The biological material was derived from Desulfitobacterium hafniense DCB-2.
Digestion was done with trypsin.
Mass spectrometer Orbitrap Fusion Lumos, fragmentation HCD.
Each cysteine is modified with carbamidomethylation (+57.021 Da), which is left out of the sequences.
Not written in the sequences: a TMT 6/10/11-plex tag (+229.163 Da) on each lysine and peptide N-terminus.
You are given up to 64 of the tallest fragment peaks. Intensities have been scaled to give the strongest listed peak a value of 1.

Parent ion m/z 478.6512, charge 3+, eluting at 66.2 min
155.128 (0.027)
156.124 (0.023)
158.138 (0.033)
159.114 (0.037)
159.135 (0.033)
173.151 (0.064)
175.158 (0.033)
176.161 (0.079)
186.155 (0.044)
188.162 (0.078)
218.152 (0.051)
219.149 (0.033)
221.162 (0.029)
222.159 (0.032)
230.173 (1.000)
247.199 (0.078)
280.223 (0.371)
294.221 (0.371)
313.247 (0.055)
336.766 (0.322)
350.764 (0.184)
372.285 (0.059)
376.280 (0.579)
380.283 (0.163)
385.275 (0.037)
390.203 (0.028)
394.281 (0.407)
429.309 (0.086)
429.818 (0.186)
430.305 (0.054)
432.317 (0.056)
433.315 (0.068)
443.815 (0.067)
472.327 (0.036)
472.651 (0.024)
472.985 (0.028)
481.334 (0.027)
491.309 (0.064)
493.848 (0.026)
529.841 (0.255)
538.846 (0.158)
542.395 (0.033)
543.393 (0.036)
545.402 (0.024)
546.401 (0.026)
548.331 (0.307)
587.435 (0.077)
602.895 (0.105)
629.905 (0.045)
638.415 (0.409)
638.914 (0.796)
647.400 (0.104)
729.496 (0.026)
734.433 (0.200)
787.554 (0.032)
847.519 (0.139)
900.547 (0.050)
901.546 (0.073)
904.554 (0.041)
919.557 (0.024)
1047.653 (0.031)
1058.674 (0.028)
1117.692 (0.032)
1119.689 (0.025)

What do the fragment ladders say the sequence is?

The precursor m/z of 478.6512 at charge 3+ translates to a neutral mass of 1432.932 Da.

y ions in order from the C-terminus, measured from water plus a proton (19.018):
y1 376.280: +357.262 = K(+229.16)
y2 491.309: +115.029 = D
y3 548.331: +57.022 = G
y4 647.400: +99.069 = V
y5 734.433: +87.033 = S
y6 847.519: +113.086 = L/I
Mass difference, last y ion to MH+: 586.42 = K(+229.16) with the terminal +229.16

Stepping through the b ions from the N-terminus, beginning from a proton (1.007):
b1 587.435: +586.428 = K(+229.16) with the terminal +229.16
b3 787.554: +200.119 = tentatively L/I + S, or T + V, order unknown
b? 1058.674: +271.120 = tentatively D + R, order unknown
Mass difference, last b ion to MH+ minus H2O: 357.25 = K(+229.16)

Spectrum assigned to KISVGDK (calc. 1432.922 Da). The steps do not tell L from I, so the letters chosen there are not shown by the ladders.

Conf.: 0.99
Annotated peaks: 230.173: cleaved tag, 294.221: b1 2+, 350.764: b2 2+, 376.280: y1, 385.275: b3-H2O 2+, 394.281: b3 2+, 443.815: b4 2+, 472.327: b5 2+, 472.651: precursor-H2O 3+, 472.985: precursor-H2O 3+ iso1, 491.309: y2, 529.841: b6 2+, 548.331: y3, 587.435: b1, 647.400: y4, 734.433: y5, 787.554: b3, 847.519: y6, 1058.674: b6